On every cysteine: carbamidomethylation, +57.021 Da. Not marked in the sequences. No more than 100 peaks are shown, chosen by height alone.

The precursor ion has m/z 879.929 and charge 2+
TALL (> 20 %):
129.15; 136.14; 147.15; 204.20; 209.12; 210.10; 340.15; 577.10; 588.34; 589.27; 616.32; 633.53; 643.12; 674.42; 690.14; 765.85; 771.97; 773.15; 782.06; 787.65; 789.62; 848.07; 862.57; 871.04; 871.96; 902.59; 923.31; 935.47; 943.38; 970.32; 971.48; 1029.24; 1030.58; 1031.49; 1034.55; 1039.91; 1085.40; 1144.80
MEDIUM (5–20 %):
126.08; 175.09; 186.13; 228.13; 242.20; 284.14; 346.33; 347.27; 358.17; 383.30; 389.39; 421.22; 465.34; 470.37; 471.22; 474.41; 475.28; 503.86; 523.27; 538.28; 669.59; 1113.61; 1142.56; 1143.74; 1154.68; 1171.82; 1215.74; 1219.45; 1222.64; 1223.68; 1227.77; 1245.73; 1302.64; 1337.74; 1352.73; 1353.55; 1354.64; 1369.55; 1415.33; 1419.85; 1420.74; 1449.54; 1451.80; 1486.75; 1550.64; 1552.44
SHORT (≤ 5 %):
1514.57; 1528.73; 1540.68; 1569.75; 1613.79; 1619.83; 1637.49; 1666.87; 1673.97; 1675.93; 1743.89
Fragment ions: 129.15: y(1)-H2O, 147.15: y(1), 209.12: b(2), 340.15: b(3), 346.33: y(3), 588.34: a(5), 616.32: b(5), 674.42: y(7), 789.62: y(8), 871.04: p-H2O++, 902.59: y(9), 1030.58: y(10), 1031.49: y(10) M+1, 1085.40: b(9), 1142.56: b(10), 1143.74: y(11), 1419.85: y(13), 1420.74: y(13) M+1, 1550.64: y(14)
Top candidate: AHMM(+15.99)EIQIN(+0.98)GGTIAQK (prob. 0.98)
Elemental formula: C73H123N21O25S2; Intensity explained: 27%; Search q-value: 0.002; Observed mass: 1757.843 Da

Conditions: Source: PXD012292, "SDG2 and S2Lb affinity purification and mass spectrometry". Sample: Arabidopsis thaliana. Experimental condition: material: seedlings; time: 10 days old. Enzyme: trypsin. Acquired on Orbitrap Fusion. Fragment m/z values are accurate only to about 0.5.